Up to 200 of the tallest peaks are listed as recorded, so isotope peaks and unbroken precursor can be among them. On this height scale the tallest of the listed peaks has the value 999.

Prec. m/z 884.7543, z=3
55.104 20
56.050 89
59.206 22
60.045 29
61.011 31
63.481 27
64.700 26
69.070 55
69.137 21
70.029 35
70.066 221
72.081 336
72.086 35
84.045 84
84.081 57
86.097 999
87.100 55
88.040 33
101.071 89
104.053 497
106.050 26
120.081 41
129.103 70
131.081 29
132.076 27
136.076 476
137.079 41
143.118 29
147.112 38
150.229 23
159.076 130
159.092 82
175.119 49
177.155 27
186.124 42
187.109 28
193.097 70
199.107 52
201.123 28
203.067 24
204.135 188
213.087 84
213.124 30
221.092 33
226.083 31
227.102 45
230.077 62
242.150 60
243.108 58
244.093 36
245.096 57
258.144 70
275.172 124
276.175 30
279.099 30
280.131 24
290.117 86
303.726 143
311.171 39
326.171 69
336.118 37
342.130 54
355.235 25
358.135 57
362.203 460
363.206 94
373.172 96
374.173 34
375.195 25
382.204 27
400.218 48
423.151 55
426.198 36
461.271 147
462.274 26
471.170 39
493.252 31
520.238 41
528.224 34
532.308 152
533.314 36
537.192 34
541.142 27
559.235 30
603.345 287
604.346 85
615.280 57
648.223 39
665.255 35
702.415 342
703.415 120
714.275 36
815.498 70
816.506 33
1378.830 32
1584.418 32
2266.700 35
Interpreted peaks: 147.112 (y1 +K) | 204.135 (y2 +G) | 275.172 (y3 +A) | 362.203 (y4 +S) | 461.271 (y5 +V) | 532.308 (y6 +A) | 603.345 (y7 +A) | 702.415 (y8 +V) | 815.498 (y9 +I) | 159.076 (b2 +TG) | 290.117 (b3 +M) | 615.280 (b6 +PDL) | 129.103 (y1-H2O) | 186.124 (y2-H2O) | 187.109 (y2-NH3) | 258.144 (y3-NH3) | 131.081 (a2) | 193.097 (internal GY-CO) | 201.123 (internal LS) | 203.067 (internal SD) | 213.087 (internal PD) | 221.092 (internal GY) | 230.077 (internal DN) | 242.150 (internal QI) | 243.108 (internal NQ) | 244.093 (internal DQ) | 279.099 (internal YD) | 326.171 (internal PDL) | 336.118 (internal GYD) | 355.235 (internal IVAA) | 358.135 (internal DNQ) | 423.151 (internal SGYD) | 60.045 (S immonium) | 70.066 (P immonium) | 72.081 (V immonium) | 84.045 (Q-NH3 immonium) | 84.081 (K-NH3 immonium) | 86.097 (L/I immonium) | 88.040 (D immonium) | 101.071 (Q immonium) | 104.053 (M immonium) | 136.076 (Y immonium) | 87.100 (L/I immonium isotope) | 137.079 (Y immonium isotope) | 276.175 (y3 isotope) | 363.206 (y4 isotope) | 462.274 (y5 isotope) | 533.314 (y6 isotope) | 604.346 (y7 isotope) | 703.415 (y8 isotope) | 816.506 (y9 isotope)
Proposed peptide: TGMPDLSDDQISGYDNQIVAAVSAGK
Estimated probability: 0.90
Other possibilities: none
Chemical formula: C111H178N30O43S
Monoisotopic mass: 2651.2385 Da
Precursor mass error: +1.0 ppm
Intensity explained: 78%
Backbone bonds with an ion: 12 of 25
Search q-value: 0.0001
Taxon: Fructobacillus tropaeoli
Neutral mass: 2651.241 Da

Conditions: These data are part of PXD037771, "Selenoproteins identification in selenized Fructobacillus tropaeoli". Organism(s): Fructobacillus tropaeoli. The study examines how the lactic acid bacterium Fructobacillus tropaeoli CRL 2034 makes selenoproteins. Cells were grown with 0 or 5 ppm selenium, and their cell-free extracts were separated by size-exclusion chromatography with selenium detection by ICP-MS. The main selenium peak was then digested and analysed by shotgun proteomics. Sample conditions: strain: CRL 2034; material: cell-free extract; medium: MRSf; time: 24 h growth; extract: size-exclusion chromatography selenium peak fraction, trypsin digest. The protease here was trypsin. Spectra were recorded on Q Exactive HF using HCD fragmentation.